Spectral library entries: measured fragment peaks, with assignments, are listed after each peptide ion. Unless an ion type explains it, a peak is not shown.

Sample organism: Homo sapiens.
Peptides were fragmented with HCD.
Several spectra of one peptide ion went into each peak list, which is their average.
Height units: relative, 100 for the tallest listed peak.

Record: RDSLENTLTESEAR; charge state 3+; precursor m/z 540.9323
<peaks>
- picco 929.469: 5.4 = b8
- picco 901.473: 3.1 = a8
- picco 816.385: 35.4 = b7
- picco 805.406: 15.1 = y7
- picco 798.375: 18.8 = b7-H2O
- picco 788.391: 13.3 = a7
- picco 787.396: 4.9 = y7-H2O
- picco 715.338: 29.7 = b6
- picco 692.322: 100.0 = y6
- picco 674.311: 3.9 = y6-H2O
- picco 601.295: 31.6 = b5
- picco 591.274: 28.3 = y5
- picco 573.301: 3.5 = a5
- picco 573.261: 3.4 = y5-H2O
- picco 515.762: 2.9 = b9++
- picco 472.252: 20.0 = b4
- picco 462.231: 30.9 = y4
- picco 444.257: 3.4 = a4
- picco 408.697: 11.8 = b7++
- picco 399.691: 11.9 = b7-H2O++
- picco 375.199: 4.6 = y3
- picco 359.168: 4.2 = b3
- picco 246.156: 19.5 = y2
- picco 231.098: 5.0 = internal-TE
- picco 229.130: 2.5 = y2-NH3
- picco 217.082: 2.3 = internal-ES
- picco 216.098: 5.5 = internal-NT
- picco 215.139: 3.7 = internal-TL
- picco 203.103: 4.5 = internal-TE-CO
- picco 198.087: 5.8 = internal-NT-H2O
- picco 187.144: 4.8 = internal-TL-CO
- picco 175.119: 11.1 = y1
- picco 102.055: 9.0 = imm(E)
</peaks>
Posterior probability: 99%

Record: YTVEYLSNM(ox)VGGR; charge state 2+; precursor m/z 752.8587
<peaks>
- picco 1176.603: 19.0 = y11-CH4SO
- picco 1141.534: 21.5 = y10
- picco 1077.534: 40.1 = y10-CH4SO
- picco 1012.486: 24.5 = y9
- picco 948.483: 46.4 = y9-CH4SO
- picco 849.427: 22.7 = y8
- picco 785.431: 40.4 = y8-CH4SO
- picco 736.339: 48.4 = y7
- picco 672.342: 52.4 = y7-CH4SO
- picco 585.317: 7.7 = y6-CH4SO
- picco 346.175: 23.6 = b3-H2O
- picco 293.113: 9.7 = internal-EY
- picco 289.162: 24.1 = y3
- picco 265.118: 30.6 = b2
- picco 247.108: 54.8 = b2-H2O
- picco 237.123: 30.6 = a2
- picco 229.118: 22.9 = internal-VE
- picco 201.124: 24.0 = internal-TV
- picco 175.119: 18.5 = y1
- picco 173.128: 20.1 = internal-TV-CO
- picco 136.076: 100.0 = imm(Y)
</peaks>
Posterior probability: 99%

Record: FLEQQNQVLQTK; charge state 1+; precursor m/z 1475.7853
<peaks>
- picco 1458.764: 100.0 = precursor-NH3
- picco 1457.775: 41.7 = precursor-H2O
- picco 1228.632: 18.3 = b10
- picco 1215.632: 21.8 = y10
- picco 1100.572: 42.1 = b9
- picco 1086.590: 29.1 = y9
- picco 1083.550: 28.9 = b9-NH3
- picco 1069.565: 21.5 = y9-NH3
- picco 987.489: 87.3 = b8
- picco 970.465: 69.9 = b8-NH3
- picco 969.481: 24.5 = b8-H2O
- picco 958.531: 25.9 = y8
- picco 941.504: 21.5 = y8-NH3
- picco 888.420: 79.2 = b7
- picco 871.395: 64.9 = b7-NH3
- picco 830.473: 70.6 = y7
- picco 813.446: 21.1 = y7-NH3
- picco 760.363: 48.2 = b6
- picco 743.338: 31.6 = b6-NH3
- picco 742.354: 18.5 = b6-H2O
- picco 716.432: 40.5 = y6
- picco 699.408: 29.1 = y6-NH3
- picco 646.319: 48.8 = b5
- picco 588.371: 72.9 = y5
- picco 518.261: 34.2 = b4
- picco 499.227: 20.7 = internal-QQNQ
- picco 489.304: 81.3 = y4
- picco 470.236: 19.9 = internal-QNQV
- picco 390.205: 17.6 = b3
- picco 376.219: 20.8 = y3
- picco 371.163: 37.7 = internal-QQN
- picco 358.209: 16.8 = y3-H2O
- picco 342.177: 34.9 = internal-NQV
- picco 261.160: 26.0 = b2
- picco 258.108: 17.0 = internal-EQ
- picco 257.124: 21.9 = internal-QQ
- picco 248.161: 24.2 = y2
- picco 243.109: 46.1 = internal-QN
- picco 240.098: 36.7 = internal-EQ-H2O
- picco 233.165: 20.7 = a2
</peaks>
Posterior probability: 99%

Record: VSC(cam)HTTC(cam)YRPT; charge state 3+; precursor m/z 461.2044
<peaks>
- picco 1035.469: 30.5 = y8
- picco 1017.458: 6.4 = y8-H2O
- picco 898.410: 100.0 = y7
- picco 880.399: 10.4 = y7-H2O
- picco 797.362: 69.9 = y6
- picco 779.351: 4.7 = y6-H2O
- picco 696.314: 39.3 = y5
- picco 642.271: 48.9 = y10++ 13C
- picco 641.770: 47.5 = y10++
- picco 633.266: 28.0 = y10-H2O++ 13C
- picco 632.765: 27.6 = y10-H2O++
- picco 598.254: 14.1 = y9++
- picco 589.747: 12.0 = y9-H2O++ 13C
- picco 589.248: 10.5 = y9-H2O++
- picco 581.245: 7.2 = internal-TC(cam)YR
- picco 536.283: 26.8 = y4
- picco 518.238: 48.2 = y8++
- picco 509.233: 54.8 = y8-H2O++
- picco 486.177: 13.3 = internal-SC(cam)HT
- picco 385.129: 27.9 = internal-SC(cam)H
- picco 373.220: 12.0 = y3
- picco 367.119: 7.6 = internal-SC(cam)H-H2O
- picco 298.097: 30.7 = internal-C(cam)H
- picco 248.070: 12.3 = internal-SC(cam)
- picco 239.114: 17.9 = internal-HT
- picco 221.104: 4.5 = internal-HT-H2O
- picco 220.075: 5.3 = internal-SC(cam)-CO
- picco 217.118: 23.7 = y2
- picco 187.108: 9.2 = b2
- picco 159.113: 20.3 = a2
- picco 136.076: 8.1 = imm(Y)
- picco 133.043: 16.9 = imm(C(cam))
- picco 110.071: 64.0 = imm(H)
- picco 102.055: 8.3 = y1-H2O
</peaks>
Posterior probability: 99%